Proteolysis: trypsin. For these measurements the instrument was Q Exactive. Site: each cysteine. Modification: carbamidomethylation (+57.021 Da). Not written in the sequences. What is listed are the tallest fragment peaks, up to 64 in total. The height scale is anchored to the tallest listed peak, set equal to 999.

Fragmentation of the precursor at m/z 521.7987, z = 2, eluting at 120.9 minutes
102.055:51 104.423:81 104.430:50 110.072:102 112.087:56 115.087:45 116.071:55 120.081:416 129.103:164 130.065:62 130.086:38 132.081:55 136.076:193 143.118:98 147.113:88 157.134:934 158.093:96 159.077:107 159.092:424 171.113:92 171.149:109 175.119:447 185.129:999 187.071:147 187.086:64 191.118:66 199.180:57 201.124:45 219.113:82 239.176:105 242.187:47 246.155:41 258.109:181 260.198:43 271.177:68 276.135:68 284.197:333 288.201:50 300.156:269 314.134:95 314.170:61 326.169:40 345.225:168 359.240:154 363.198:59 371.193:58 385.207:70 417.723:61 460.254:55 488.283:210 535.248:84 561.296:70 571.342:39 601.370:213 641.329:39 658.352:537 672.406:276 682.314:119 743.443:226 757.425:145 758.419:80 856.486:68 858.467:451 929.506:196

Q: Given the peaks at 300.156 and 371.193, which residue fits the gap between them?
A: The gap comes to 71.037. The residue that fits is alanine (A), residue mass 71.037.

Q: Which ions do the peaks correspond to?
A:
* 175.119 = y1+ +R
* 288.201 = y2+ +I
* 359.240 = y3+ +A
* 488.283 = y4+ +E
* 601.370 = y5+ +I
* 672.406 = y6+ +A
* 743.443 = y7+ +A
* 858.467 = y8+ +D
* 929.506 = y9+ +A
* 185.129 = b2+ +LA
* 300.156 = b3+ +D
* 371.193 = b4+ +A
* 158.093 = y1-NH3+
* 271.177 = y2-NH3+
* 157.134 = a2+
* 159.077 = internal AD-CO
* 187.071 = internal AD
* 258.109 = internal ADA
* 314.170 = internal AIE
* 385.207 = internal AAIE
* 102.055 = imm E
* 112.087 = imm R-NH3

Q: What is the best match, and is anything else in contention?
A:
1. LADAAIEAIR | secure
Probably co-isolated: ALVVPTDVAR, charge 2, m/z 520.81; its peaks: y2+ 246.155, b3+ 284.197, y3+ 345.225, y4+ 460.254, y5+ 561.296, y6+ 658.352, y7+ 757.425, y8+ 856.486